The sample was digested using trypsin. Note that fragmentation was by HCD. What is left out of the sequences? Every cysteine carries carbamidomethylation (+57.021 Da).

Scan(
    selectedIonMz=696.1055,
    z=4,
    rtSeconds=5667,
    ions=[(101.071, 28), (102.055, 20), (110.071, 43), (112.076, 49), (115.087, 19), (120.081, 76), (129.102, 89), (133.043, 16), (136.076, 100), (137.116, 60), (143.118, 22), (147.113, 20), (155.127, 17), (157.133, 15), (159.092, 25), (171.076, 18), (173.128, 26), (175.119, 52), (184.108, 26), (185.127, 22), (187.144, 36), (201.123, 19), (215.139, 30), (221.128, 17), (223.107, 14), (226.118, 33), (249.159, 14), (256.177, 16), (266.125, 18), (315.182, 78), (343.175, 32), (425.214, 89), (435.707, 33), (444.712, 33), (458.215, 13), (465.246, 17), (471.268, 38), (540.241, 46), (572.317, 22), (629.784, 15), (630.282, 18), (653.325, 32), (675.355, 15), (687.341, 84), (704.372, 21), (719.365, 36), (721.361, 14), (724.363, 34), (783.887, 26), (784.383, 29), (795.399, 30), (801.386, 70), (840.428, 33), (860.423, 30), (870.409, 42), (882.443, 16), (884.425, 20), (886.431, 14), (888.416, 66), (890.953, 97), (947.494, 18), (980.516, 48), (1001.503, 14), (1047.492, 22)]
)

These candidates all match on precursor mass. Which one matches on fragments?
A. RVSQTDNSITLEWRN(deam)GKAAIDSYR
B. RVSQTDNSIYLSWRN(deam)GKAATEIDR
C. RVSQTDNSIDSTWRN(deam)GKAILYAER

Candidate A. Ion types: b and y; matched: 20 for A, 11 for B and 11 for C.

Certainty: almost certain
Assignments:
mz,ion
136.076,Y immonium
890.953,y15++
425.214,y3
687.341,b6
120.081,b2-NH3++
801.386,b7
888.416,b8
175.119,y1
980.516,y9
540.241,y4
870.409,b8-H2O
471.268,b4
187.144,IT-CO internal
719.365,y12++
724.363,y6
840.428,y14++
444.712,b8++
435.707,b8-H2O++
653.325,y5
795.399,y7
860.423,a8
215.139,IT internal
784.383,y13++ iso1
101.071,Q immonium
173.128,SI-CO internal
783.887,y13++
159.092,W immonium
572.317,b5
185.127,AI internal
102.055,E immonium
201.123,SI internal
947.494,y16++
256.177,b2
882.443,y15-NH3++
157.133,AI-CO internal
1001.503,b9
458.215,WRN(deam) internal